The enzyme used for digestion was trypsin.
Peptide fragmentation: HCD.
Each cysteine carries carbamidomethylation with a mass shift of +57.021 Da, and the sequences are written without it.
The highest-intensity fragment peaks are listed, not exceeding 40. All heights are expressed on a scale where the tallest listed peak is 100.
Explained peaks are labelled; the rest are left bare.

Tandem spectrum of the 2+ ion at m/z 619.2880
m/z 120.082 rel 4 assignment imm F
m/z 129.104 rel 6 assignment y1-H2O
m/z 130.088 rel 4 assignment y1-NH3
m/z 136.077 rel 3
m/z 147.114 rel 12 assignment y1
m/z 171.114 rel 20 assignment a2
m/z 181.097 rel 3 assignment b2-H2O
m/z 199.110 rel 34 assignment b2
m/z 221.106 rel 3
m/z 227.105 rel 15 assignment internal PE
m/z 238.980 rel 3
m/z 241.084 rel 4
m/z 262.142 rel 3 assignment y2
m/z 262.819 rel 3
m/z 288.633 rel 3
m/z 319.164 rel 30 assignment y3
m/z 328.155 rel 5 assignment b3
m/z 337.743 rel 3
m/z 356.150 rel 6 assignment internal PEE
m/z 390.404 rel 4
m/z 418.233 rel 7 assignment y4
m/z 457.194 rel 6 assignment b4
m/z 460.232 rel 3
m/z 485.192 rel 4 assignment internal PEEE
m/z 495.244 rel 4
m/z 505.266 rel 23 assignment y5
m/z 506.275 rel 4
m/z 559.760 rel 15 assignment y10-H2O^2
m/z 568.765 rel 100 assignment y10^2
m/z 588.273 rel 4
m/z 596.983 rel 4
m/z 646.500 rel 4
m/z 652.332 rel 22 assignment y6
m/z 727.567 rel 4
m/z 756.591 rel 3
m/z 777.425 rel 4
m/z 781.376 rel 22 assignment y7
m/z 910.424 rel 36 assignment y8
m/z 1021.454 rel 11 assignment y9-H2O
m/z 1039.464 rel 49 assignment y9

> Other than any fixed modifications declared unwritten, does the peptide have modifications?
Negative.

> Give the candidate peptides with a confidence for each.
#1 TPEEEFSVGDK (99%)

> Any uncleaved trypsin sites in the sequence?
No missed cleavages.

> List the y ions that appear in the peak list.
y1, y2, y3, y4, y5, y6, y7, y8, y9 and y10.